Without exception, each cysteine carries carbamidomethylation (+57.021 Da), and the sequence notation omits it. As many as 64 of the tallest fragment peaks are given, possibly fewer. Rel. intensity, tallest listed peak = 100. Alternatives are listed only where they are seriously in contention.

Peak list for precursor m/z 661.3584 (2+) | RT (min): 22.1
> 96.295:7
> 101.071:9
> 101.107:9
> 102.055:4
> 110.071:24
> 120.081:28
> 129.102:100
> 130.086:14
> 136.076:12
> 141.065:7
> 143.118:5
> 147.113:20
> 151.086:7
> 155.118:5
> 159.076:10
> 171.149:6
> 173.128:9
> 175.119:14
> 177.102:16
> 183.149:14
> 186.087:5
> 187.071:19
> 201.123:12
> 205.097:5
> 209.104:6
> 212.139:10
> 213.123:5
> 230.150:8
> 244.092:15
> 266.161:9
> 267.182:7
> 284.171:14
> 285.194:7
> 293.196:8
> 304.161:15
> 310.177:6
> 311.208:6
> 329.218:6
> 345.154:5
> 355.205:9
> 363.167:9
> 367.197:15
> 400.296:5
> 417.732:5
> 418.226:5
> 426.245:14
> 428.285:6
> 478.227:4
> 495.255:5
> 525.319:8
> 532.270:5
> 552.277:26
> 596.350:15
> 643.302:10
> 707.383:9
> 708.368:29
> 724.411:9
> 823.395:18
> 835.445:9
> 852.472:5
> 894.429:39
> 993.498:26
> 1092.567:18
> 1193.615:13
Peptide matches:
  KTVVADGVGQGYK (very strong)
Theoretical neutral mass: 1320.7038 Da
Precursor mass error: -1.1 ppm
Share of listed intensity explained: 52%
Cleavages seen: 11 of 12
Protein's organism: Escherichia coli
Observed mass: 1320.702 Da
Residues whose order the peaks leave open: G7-V8
Labelled peaks: [(101.07, "immonium Q"), (101.11, "a1"), (129.10, "y1-H2O"), (130.09, "y1-NH3"), (136.08, "immonium Y"), (147.11, "y1"), (212.14, "b2-H2O"), (213.12, "b2-NH3"), (230.15, "b2"), (244.09, "int. ADG"), (310.18, "y2"), (311.21, "b3-H2O"), (329.22, "b3"), (367.20, "y3"), (428.29, "b4"), (478.23, "y4-NH3"), (495.26, "y4"), (552.28, "y5"), (708.37, "y7"), (823.40, "y8"), (894.43, "y9"), (993.50, "y10"), (1092.57, "y11"), (1193.62, "y12")]

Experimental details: Organism: Escherichia coli. Protein digestion was performed with trypsin. These are HCD spectra acquired on Q Exactive.